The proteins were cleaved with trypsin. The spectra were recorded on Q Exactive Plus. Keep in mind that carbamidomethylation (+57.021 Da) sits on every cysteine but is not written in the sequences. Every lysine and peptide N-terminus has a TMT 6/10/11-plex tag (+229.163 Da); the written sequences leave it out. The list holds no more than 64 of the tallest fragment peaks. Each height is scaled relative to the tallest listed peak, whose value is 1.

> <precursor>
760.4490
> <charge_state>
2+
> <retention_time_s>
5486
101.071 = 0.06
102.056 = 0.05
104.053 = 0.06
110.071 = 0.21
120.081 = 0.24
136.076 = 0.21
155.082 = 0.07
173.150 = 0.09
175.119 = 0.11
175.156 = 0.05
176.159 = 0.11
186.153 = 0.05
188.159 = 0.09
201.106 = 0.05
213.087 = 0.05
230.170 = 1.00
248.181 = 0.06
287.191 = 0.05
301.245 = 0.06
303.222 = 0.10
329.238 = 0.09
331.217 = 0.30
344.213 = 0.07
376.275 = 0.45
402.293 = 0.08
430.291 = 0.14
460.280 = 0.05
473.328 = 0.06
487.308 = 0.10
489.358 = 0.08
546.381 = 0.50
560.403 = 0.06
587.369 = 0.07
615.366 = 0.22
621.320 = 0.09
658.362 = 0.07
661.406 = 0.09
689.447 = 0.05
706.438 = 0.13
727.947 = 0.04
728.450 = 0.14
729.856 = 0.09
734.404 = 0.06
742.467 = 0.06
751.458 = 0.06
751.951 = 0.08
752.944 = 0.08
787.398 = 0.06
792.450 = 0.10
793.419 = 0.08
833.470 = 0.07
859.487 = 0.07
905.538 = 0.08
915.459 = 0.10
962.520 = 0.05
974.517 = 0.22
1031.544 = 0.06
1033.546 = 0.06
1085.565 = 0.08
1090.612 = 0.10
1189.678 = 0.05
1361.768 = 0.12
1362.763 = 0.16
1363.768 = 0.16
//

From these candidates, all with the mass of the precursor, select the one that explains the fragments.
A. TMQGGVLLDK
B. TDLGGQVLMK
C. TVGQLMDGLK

The answer is TVGQLMDGLK, option C.

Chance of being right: 0.99
Peak assignments:
immonium Q	101.071
immonium M	104.053
cleaved tag	230.170
a(1)	303.222
b(1)	331.217
y(1)	376.275
a(2)	402.293
b(2)	430.291
b(3)	487.308
y(2)	489.358
y(3)	546.381
a(4)	587.369
b(4)	615.366
y(4)	661.406
b(5)	728.450
y(5)	792.450
b(6)	859.487
y(6)	905.538
b(7)	974.517
b(8)	1031.544
y(8)	1090.612
y(9)	1189.678